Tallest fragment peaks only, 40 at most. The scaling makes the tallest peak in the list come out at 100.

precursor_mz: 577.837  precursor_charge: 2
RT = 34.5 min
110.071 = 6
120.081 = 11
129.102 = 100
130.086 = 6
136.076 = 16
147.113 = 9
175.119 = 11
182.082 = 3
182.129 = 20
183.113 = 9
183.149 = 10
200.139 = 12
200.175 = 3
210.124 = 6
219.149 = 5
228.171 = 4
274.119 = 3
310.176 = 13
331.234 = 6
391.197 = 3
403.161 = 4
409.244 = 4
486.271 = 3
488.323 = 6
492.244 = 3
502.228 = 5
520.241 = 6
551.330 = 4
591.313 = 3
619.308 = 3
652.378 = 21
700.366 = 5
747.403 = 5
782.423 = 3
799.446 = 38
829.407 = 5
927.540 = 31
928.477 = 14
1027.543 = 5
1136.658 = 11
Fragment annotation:
120.081 Imm-F
175.119 y1
200.139 a2
210.124 b2-H2O
486.271 b4-NH3
551.330 y4
652.378 y5
782.423 y6-NH3
799.446 y6
927.540 y7
Possible sequences: {"QVKFTFTKR": 0.99}
Mods: none; Bonds covered: 5 of 8; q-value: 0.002
Likely co-fragmented peptide: KVVEGSFVYK, 2+, precursor 578.32. Ions: y1 147.113, b2 228.171, y2 310.176, y3 409.244, y6 700.366, b7 747.403, y7 829.407, y8 928.477, y9 1027.543

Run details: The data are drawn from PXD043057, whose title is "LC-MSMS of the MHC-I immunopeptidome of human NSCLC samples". Sample from Homo sapiens. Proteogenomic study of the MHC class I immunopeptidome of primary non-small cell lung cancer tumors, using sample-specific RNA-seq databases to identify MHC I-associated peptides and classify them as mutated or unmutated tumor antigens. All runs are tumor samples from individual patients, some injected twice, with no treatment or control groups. Recorded for this sample: material: lung tumor tissue; clinical group: non-small cell lung carcinoma; extract: MHC class I immunoprecipitation (W6/32), eluted peptides. Proteolytic digestion was not part of the sample preparation. Mass spectrometer: orbitrap.